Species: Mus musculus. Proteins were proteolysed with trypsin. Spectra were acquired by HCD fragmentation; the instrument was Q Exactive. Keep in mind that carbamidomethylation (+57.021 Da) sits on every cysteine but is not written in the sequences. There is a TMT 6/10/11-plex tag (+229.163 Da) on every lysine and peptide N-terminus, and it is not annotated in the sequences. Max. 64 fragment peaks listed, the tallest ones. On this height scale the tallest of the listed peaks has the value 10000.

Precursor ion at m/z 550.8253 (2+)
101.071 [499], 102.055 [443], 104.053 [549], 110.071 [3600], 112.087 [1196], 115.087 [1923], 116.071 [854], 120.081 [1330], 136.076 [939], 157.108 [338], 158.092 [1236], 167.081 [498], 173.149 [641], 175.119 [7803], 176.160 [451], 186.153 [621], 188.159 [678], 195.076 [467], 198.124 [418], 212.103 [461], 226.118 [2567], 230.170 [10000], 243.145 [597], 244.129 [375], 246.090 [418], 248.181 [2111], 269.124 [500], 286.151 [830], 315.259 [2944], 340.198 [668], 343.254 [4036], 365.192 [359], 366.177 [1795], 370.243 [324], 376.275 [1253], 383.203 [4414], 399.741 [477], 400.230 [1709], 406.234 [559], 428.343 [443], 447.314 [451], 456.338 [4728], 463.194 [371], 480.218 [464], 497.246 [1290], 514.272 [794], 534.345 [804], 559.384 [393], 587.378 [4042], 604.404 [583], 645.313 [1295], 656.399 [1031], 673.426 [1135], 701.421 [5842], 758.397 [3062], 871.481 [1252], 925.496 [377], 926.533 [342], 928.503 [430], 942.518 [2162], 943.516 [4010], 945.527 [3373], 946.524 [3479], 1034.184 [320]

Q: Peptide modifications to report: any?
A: No, none.

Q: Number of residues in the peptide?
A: Its length is 7 residues.

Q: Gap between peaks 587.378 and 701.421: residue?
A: The match is asparagine (N): gap 114.043, residue mass 114.043.

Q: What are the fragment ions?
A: {"y1 +R": 175.119, "y3 +PQ": 400.230, "y4 +N": 514.272, "y5 +M": 645.313, "y6 +L": 758.397, "b1 +I": 343.254, "b2 +L": 456.338, "b3 +M": 587.378, "b4 +N": 701.421, "b6 +PQ": 926.533, "y1-H2O": 157.108, "y1-NH3": 158.092, "y2-NH3": 286.151, "y3-NH3": 383.203, "y4-NH3": 497.246, "a1": 315.259, "a2": 428.343, "a3": 559.384, "a4": 673.426, "internal-PQ-CO": 198.124, "internal-NP": 212.103, "internal-PQ": 226.118, "internal-MN": 246.090, "immonium Q": 101.071, "immonium M": 104.053, "immonium R-NH3": 112.087, "whole tag": 230.170}

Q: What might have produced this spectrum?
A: ILMNPQR, firm, 99%

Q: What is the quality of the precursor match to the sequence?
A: The theoretical m/z is 550.8260, which gives an error of -1.3 ppm.

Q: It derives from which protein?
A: Elongation factor G, mitochondrial (Gfm1, Q8K0D5), residues 341 to 347.

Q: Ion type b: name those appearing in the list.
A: b1, b2, b3, b4 and b6.